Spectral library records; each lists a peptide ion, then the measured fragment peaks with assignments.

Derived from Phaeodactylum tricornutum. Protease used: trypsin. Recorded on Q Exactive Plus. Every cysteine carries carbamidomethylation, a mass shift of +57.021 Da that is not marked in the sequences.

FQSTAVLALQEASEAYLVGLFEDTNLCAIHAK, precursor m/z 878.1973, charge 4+
242.111  112; 242.148  419; 258.107  330; 268.129  329; 268.164  109;
270.107  116 internal EAS-H2O; 270.180  231 internal LVG; 276.132  420 b2; 284.196  109 internal AVL; 288.119  317 internal EAS;
296.123  930; 348.191  123 internal AYL; 355.204  458 y3; 359.192  223 internal STAV; 374.204  113;
376.151  115; 381.250  110; 393.177  454; 409.723  262; 442.229  133 internal ALQE;
461.242  109; 506.260  213; 535.252  115 b5; 539.328  289 y5; 563.281  121 y15+++;
634.322  282 b6; 677.329  267; 699.363  307 y6; 709.843  115 y12++; 747.405  219 b7;
774.383  108; 795.394  239; 818.435  453 b8; 822.408  280; 830.416  265;
830.923  564; 844.433  218 y15++; 844.922  108; 926.489  240 y8; 994.466  415;
1027.532  326 y9; 1064.016  122; 1064.514  219; 1109.487  130; 1110.499  230;
1142.545  404 y10; 1169.085  215; 1180.522  292; 1181.524  543; 1271.596  505 y11;
1279.595  237; 1280.584  391; 1281.614  223 y23-NH3++; 1418.675  601 y12; 1449.693  243;
1450.697  253; 1532.759  118; 1588.777  999 y14; 1659.836  260; 1660.834  314;
1687.838  358 y15; 1688.845  424 y15 M+1; 1689.810  116; 1800.964  114 y16
Confidence: almost certain, 99%

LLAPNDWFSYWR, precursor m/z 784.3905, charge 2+
110.072  76; 115.086  93; 120.081  864 imm F; 129.065  57; 129.102  362;
130.049  75; 130.085  76; 136.075  484 imm Y; 141.101  54 internal AP-CO; 143.117  101;
147.076  322; 147.112  242; 157.134  79 internal LA-CO; 159.091  281 imm W; 169.096  94 internal AP;
169.133  56; 171.112  114; 173.091  67; 175.119  382 y1; 183.111  57;
183.148  107; 185.128  90 internal LA; 185.164  89; 187.107  75; 199.180  999 a2;
200.138  84; 201.123  105; 211.144  80; 212.102  234 internal PN; 215.137  57;
226.117  66; 227.102  83; 227.175  932 b2; 228.134  63; 229.116  68;
230.078  62 internal ND; 240.133  56; 243.134  61; 244.128  807; 244.164  119;
257.159  193; 271.139  74; 284.195  122; 285.155  100; 298.213  61 b3;
327.129  314 internal PND; 352.194  60; 361.193  186 y2; 398.165  82 internal APND; 468.186  107;
513.210  59 internal PNDW; 611.290  418 y4; 635.783  282 y9++; 758.358  538 y5; 896.404  61;
927.399  64 y6-NH3; 944.435  503 y6; 954.601  68; 1059.468  286 y7; 1071.608  54;
1171.569  189; 1173.506  468 y8; 1270.556  585 y9; 1341.596  223 y10
Confidence: almost certain, 99%

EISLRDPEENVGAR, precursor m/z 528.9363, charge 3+
110.071  138; 112.087  62 imm R-NH3; 115.087  77; 120.081  130; 129.066  239 internal GA;
129.102  219; 136.076  150; 143.118  85; 147.113  76; 158.092  159 y1-NH3;
170.117  89; 173.128  226 internal IS-CO; 175.119  426 y1; 186.123  82; 197.128  567;
199.144  57; 201.123  94 internal IS; 204.134  60; 215.139  799 a2; 225.123  112 b2-H2O;
227.102  67 internal PE; 228.133  53 internal VGA; 243.132  59 b2; 246.156  62 y2; 268.140  60;
272.134  69 internal RD; 286.151  116 y3-NH3; 289.161  57; 303.177  667 y3; 312.154  90 b3-H2O;
357.223  73 internal SLR; 385.219  80 y4-NH3; 402.245  266 y4; 462.737  78; 470.238  53;
471.239  81; 471.741  181; 472.250  388 internal SLRD; 499.261  81 y5-NH3; 516.288  412 y5;
563.267  69 y10-NH3++; 571.780  105 y10++; 581.342  87 b5-H2O; 627.323  90 y6-H2O; 628.317  186 y11++;
645.330  321 y6; 654.320  57; 662.834  96 y12-H2O++; 663.327  160 y12-NH3++; 670.349  53;
671.837  999 y12++; 696.367  393 b6-H2O; 698.347  97; 728.384  63 y13++; 793.419  73 b7-H2O;
827.389  73; 844.422  100; 871.424  283 y8; 894.467  107; 922.460  229 b8-H2O;
941.442  77; 942.463  62; 1051.505  102 b9-H2O; 1165.547  97 b10-H2O
Confidence: almost certain, 99%